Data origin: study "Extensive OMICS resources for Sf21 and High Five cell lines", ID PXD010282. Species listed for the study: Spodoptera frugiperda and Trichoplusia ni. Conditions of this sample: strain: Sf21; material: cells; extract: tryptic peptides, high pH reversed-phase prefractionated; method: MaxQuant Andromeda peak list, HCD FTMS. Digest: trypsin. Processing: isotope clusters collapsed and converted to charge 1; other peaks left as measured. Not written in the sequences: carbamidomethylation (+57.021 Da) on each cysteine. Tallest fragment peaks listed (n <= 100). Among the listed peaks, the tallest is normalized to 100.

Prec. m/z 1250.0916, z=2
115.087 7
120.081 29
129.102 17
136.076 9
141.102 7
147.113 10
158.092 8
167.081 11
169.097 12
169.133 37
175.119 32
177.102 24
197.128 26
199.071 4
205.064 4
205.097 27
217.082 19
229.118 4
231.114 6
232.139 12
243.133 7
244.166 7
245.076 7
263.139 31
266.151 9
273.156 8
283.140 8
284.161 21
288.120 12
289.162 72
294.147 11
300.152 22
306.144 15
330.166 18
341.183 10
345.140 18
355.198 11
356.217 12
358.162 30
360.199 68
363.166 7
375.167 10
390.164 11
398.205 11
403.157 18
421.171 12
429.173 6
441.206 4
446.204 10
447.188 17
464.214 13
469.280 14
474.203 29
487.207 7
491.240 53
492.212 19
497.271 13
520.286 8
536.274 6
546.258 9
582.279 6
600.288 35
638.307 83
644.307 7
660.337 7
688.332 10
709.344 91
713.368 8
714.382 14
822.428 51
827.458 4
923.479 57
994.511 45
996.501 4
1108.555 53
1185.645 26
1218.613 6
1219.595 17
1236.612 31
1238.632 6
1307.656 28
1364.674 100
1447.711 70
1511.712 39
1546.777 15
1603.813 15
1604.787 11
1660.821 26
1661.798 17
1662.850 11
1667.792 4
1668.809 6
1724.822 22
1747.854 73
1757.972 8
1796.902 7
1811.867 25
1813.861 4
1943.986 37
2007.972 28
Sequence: GFTDAPVSGGVM(+15.99)GAQNATLAFMAGGR [confident, 99%]
PTMs: oxidation on M12
Calculated mass: 2498.1682 Da
Matched intensity: 75%
Bond coverage: 22 of 25
Observed mass: 2498.169 Da
Stretches of unproven order: G1-F2, P6-V7, G10-V11
Assignments: 1364.674 y14 | 709.344 y7 | 638.307 y6 | 1747.854 y19-CH4SO | 289.162 y3 | 1447.711 y15-CH4SO | 360.199 y4 | 923.479 y9 | 491.240 y5 | 1108.555 y11 | 822.428 y8 | 994.511 y10 | 1511.712 y15 | 169.133 internal-PV-CO | 1943.986 y21-CH4SO | 175.119 y1 | 1236.612 y12 | 474.203 b5-H2O | 120.081 immonium F | 2007.972 y21 | 1307.656 y13 | 205.097 b2 | 197.128 internal-PV | 1660.821 y18-CH4SO | 1811.867 y19 | 177.102 a2 | 1724.822 y18 | 284.161 internal-PVS | 492.212 b5 | 217.082 internal-TD | 403.157 b4-H2O | 1219.595 y12-NH3 | 1546.777 y16-CH4SO | 306.144 b3 | 497.271 internal-PVSGGV | 464.214 a5 | 169.097 internal-AP | 232.139 y2 | 421.171 b4 | 288.120 internal-TDA | 355.198 internal-APVS | 398.205 internal-PVSGG | 688.332 b7 | 375.167 internal-VM(+15.99)GA | 341.183 internal-PVSG | 266.151 internal-PVS-H2O | 158.092 y1-NH3 | 660.337 a7 | 141.102 internal-AP-CO | 1668.809 y17 iso1 | 1218.613 y12-H2O | 205.064 internal-M(+15.99)G | 1667.792 y17 | 199.071 internal-TD-H2O